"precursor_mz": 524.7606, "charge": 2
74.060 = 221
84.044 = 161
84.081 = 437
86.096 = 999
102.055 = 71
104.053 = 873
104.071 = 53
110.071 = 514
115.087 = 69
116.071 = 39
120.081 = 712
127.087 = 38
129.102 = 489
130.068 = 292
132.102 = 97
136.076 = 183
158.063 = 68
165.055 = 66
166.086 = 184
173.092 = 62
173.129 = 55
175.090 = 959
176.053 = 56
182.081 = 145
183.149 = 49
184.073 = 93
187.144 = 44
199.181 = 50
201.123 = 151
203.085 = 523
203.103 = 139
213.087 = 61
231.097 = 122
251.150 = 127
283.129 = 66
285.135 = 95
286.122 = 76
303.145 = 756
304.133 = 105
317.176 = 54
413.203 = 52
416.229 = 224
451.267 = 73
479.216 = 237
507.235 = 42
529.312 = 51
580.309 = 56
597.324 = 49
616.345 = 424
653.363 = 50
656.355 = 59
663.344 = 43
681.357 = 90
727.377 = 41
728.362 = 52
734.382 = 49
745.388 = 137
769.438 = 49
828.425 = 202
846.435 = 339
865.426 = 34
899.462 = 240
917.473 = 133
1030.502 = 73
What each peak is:
  166.086 y1+
  303.145 y2+
  416.229 y3+
  529.312 y4+
  616.345 y5+
  745.388 y6+
  846.435 y7+
  917.473 y8+
  203.085 b2+
  304.133 b3+
  285.135 y2-H2O+
  727.377 y6-H2O+
  828.425 y7-H2O+
  899.462 y8-H2O+
  286.122 b3-H2O+
  728.362 b7-H2O+
  865.426 b8-H2O+
  175.090 a2+
  173.092 AT internal
  173.129 SI-CO internal
  201.123 SI internal
  203.103 TE-CO internal
  213.087 TE-H2O internal
  231.097 TE internal
  251.150 LH internal
  451.267 SILH internal
  74.060 imm. T
  84.044 imm. E-H2O
  86.096 imm. L/I
  102.055 imm. E
  104.053 imm. M
  110.071 imm. H
  120.081 imm. F
Sequence: MATESILHF, 99%
Mods: none
Theoretical neutral mass: 1047.5059 Da
Error: +0.7 ppm
Explained intensity: 73%
Protein: Phosphatidylinositol 4-kinase alpha (PI4KA, P42356)
Position in protein: 1102-1110
Organism: Homo sapiens
Order not shown by the fragments: none

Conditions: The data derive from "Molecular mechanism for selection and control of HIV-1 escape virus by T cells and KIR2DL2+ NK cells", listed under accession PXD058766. Species in the dataset: Homo sapiens and Human immunodeficiency virus 1. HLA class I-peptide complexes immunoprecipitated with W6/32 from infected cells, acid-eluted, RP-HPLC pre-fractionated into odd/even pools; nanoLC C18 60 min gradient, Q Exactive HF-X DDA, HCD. The sample: strain: CD4.221-C*12:02; material: B lymphoblastoid cells; treatment: HIV-1 NL4-3 PolV472A infection; genotype: virus Pol V472A mutant; time: 3 days post infection; extract: HLA class I peptides (W6/32 immunoprecipitation); fraction: even fraction pool. These are peptides measured without any protease digest.